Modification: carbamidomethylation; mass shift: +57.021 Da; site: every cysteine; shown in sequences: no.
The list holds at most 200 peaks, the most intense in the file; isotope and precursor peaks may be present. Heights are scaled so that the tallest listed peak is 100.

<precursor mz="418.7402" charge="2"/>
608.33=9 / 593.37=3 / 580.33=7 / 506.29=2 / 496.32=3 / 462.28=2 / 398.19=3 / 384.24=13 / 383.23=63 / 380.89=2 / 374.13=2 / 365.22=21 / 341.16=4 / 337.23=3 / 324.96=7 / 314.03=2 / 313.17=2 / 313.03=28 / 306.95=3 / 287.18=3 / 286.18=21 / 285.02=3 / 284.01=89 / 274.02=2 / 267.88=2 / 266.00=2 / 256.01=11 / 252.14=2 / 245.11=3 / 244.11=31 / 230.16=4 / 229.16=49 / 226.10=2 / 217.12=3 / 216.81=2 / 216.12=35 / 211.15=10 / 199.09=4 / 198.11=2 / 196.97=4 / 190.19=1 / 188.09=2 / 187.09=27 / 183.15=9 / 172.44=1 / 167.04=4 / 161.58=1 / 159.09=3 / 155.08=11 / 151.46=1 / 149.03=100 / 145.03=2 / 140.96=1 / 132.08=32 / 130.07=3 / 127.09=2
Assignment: GWPLPGPL 0.99
Calculated mass: 835.4592 Da
Explained intensity: 44%
Backbone bonds with an ion: 5 of 7
Source protein: Lipase maturation factor 1 (LMF1, Q96S06)
Residues: 560-567
Neutral mass: 835.466 Da
Order not fixed by the main ion series: G1-W2, P7-L8
Peak labels: Imm-W at 159.09, y2-18 at 211.15, a2 at 216.12, a2 13C at 217.12, b2-18 at 226.10, y2 at 229.16, y2 13C at 230.16, b2 at 244.11, b2 13C at 245.11, PGP internal at 252.14, y3 at 286.18, y3 13C at 287.18, a3 at 313.17, b3 at 341.16, y4-18 at 365.22, y4 at 383.23, y4 13C at 384.24, PLPGP internal at 462.28, y5 at 496.32, a6 at 580.33, y6 at 593.37, b6 at 608.33

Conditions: The sample was taken from Homo sapiens. Peptides were fragmented with HCD.